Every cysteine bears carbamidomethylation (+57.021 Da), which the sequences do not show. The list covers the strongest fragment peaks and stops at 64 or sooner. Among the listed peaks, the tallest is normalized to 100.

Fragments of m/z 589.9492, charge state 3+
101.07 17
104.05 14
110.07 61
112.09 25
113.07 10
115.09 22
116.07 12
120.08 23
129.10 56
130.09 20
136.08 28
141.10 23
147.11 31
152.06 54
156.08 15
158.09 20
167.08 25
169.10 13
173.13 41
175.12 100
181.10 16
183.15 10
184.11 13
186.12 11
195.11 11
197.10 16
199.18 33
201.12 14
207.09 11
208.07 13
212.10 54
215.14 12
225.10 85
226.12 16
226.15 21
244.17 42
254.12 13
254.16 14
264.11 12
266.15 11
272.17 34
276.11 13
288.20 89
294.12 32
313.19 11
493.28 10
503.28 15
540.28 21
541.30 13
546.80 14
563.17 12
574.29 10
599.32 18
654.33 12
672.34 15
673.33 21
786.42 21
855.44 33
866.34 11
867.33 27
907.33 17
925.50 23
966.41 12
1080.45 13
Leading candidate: (pyro)-QAY(ph)HLSPPQTPGRPR
Confidence: 0.90
Formula: C75H115N24O24P
Calculated monoisotopic mass: 1766.8254 Da
Precursor mass error: +0.2 ppm
Share of listed intensity explained: 22%
Cleavages seen: 5 of 14
Protein: Ser/arg-related nuclear matrix protein (NCU03758, Q1K7B6)
Position in protein: 372-386
Species: Neurospora crassa
Observed mass: 1766.826 Da
Residues whose order the peaks leave open: Q1-H4, P7-R13
Fragment matches:
m/z 101.07: immonium Q
m/z 110.07: immonium H
m/z 112.09: immonium R-NH3
m/z 136.08: immonium Y
m/z 158.09: y1-NH3
m/z 175.12: y1
m/z 254.16: y2-H2O
m/z 272.17: y2
m/z 503.28: y9++
m/z 546.80: y10++
m/z 563.17: b4

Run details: Sample species: Neurospora crassa. Proteolysis: trypsin. Recorded on Q Exactive.